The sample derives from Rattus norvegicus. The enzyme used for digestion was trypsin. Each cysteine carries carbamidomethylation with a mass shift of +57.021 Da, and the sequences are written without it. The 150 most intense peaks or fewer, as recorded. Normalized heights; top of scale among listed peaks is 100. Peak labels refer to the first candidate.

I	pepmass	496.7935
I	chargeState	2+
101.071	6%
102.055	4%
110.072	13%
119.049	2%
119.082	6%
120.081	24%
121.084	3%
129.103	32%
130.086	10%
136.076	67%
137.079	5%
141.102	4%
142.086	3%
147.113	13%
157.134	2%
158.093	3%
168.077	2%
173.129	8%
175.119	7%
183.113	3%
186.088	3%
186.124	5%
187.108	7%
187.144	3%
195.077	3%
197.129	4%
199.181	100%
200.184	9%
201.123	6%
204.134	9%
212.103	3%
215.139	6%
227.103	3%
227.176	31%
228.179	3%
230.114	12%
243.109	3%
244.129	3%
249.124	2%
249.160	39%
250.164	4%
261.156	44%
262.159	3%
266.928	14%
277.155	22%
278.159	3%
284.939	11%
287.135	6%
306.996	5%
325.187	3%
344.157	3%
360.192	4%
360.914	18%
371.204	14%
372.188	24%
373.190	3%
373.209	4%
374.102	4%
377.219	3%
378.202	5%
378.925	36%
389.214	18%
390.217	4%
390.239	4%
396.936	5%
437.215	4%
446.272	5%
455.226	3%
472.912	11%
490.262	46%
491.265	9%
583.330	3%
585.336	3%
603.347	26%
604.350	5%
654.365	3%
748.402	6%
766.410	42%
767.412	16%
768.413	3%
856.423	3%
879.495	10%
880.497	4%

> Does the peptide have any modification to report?
Negative.

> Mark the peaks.
y1: 147.113
y2: 204.134
y3: 261.156
y4: 389.214
y5: 490.262
y6: 603.347
y7: 766.410
y8: 879.495
b2: 227.176
b3: 390.239
y1-H2O: 129.103
y1-NH3: 130.086
y2-H2O: 186.124
y2-NH3: 187.108
y3-NH3: 244.129
y4-H2O: 371.204
y4-NH3: 372.188
y6-H2O: 585.336
y7-H2O: 748.402
a2: 199.181
QG-CO internal: 158.093
QG internal: 186.088
LT-CO internal: 187.144
LT-H2O internal: 197.129
TQ-H2O internal: 212.103
LT internal: 215.139
TQ internal: 230.114
QGG internal: 243.109
LY-CO internal: 249.160
LY internal: 277.155
TQG internal: 287.135
TQGG internal: 344.157
YLT-H2O internal: 360.192
YLT internal: 378.202
imm. Q: 101.071
imm. Y: 136.076
imm. Y isotope: 137.079
a2 isotope: 200.184
b2 isotope: 228.179
LY-CO internal isotope: 250.164
y3 isotope: 262.159
LY internal isotope: 278.159
y4-NH3 isotope: 373.190
y4 isotope: 390.217
y5 isotope: 491.265
y6 isotope: 604.350
y7 isotope: 767.412
y7 2nd isotope: 768.413
y8 isotope: 880.497

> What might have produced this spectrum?
  ILYLTQGGK, 0.99